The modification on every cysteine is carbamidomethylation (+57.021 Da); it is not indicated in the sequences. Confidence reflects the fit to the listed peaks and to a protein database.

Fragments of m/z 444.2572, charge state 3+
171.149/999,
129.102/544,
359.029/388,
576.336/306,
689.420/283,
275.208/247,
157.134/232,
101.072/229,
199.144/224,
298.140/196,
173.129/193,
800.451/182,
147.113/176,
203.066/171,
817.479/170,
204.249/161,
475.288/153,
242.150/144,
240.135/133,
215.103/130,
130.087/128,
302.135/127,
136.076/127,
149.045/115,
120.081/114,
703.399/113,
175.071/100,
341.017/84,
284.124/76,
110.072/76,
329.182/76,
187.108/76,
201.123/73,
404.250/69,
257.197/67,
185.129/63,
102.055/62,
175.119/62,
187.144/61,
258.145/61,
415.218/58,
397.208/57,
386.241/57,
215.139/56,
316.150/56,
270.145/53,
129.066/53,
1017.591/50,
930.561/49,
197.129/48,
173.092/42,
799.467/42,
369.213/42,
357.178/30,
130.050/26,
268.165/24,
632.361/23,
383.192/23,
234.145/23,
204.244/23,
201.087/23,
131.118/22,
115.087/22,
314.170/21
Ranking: {"VVDSLQLTAEKK": 0.99}
Modified residues: none
Elemental formula: C58H103N15O20
Mass error: -0.5 ppm
Backbone bonds with an ion: 10 of 11
Measured neutral mass: 1329.750 Da
Peak identities: y1+ = 147.113 | y2+ = 275.208 | y3+ = 404.250 | y4+ = 475.288 | y5+ = 576.336 | y6+ = 689.420 | y7+ = 817.479 | y8+ = 930.561 | y9+ = 1017.591 | b2+ = 199.144 | b3+ = 314.170 | y1-H2O+ = 129.102 | y1-NH3+ = 130.087 | y2-H2O+ = 257.197 | y3-H2O+ = 386.241 | y7-H2O+ = 799.467 | y7-NH3+ = 800.451 | b4-H2O+ = 383.192 | a2+ = 171.149 | internal TA = 173.092 | internal SL-CO = 173.129 | internal DS-CO = 175.071 | internal VD-CO = 187.108 | internal LT-CO = 187.144 | internal LT-H2O = 197.129 | internal AE = 201.087 | internal SL = 201.123 | internal DS = 203.066 | internal VD = 215.103 | internal LT = 215.139 | internal EK-H2O = 240.135 | internal LQ = 242.150 | internal EK = 258.145 | internal VDS-H2O = 284.124 | internal DSL-H2O = 298.140 | internal VDS = 302.135 | internal DSL = 316.150 | internal SLQ = 329.182 | internal VDSL = 415.218 | Imm-Q = 101.072 | Imm-E = 102.055

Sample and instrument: Digested with trypsin. Data acquired on Q Exactive.